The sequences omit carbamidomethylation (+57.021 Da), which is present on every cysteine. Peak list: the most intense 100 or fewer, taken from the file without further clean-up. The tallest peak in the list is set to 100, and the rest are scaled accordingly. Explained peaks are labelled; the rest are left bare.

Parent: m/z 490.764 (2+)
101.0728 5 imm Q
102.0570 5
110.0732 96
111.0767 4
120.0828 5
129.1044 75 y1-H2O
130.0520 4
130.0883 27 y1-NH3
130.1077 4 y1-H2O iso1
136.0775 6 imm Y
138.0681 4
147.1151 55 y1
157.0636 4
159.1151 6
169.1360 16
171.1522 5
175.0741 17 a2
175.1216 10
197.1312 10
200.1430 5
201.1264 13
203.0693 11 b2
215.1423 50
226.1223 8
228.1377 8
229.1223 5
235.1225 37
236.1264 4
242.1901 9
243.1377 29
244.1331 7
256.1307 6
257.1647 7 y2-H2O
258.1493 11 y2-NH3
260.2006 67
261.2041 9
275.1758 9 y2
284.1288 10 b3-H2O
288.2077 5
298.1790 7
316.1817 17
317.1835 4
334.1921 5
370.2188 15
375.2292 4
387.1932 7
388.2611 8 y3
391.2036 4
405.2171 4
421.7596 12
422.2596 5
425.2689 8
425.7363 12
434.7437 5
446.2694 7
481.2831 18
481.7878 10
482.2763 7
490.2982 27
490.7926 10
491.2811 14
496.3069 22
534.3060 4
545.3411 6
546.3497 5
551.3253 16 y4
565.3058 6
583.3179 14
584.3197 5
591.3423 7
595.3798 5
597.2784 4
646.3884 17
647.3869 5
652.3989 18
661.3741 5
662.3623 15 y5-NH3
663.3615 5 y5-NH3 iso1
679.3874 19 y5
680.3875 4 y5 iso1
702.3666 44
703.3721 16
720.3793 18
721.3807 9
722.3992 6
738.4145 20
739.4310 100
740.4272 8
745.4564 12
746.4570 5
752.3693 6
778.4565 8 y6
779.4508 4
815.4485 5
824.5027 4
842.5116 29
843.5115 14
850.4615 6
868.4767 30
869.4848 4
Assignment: N[Deamidated]SVQYLQK
Confidence in the match: near certain
Calculated monoisotopic mass: 979.4975 Da
Cleavages seen: 6 of 7
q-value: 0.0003
Measured neutral mass: 979.513 Da
Residues the ladder does not order: N1-S2

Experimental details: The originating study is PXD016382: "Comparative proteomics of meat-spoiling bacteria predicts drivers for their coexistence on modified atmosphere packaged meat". Experimental condition: material: bacterial cells; medium: meat simulation medium; time: exponential growth phase. Enzyme used for proteolysis: trypsin. Mass spectrometer Q Exactive HF-X, fragmentation HCD.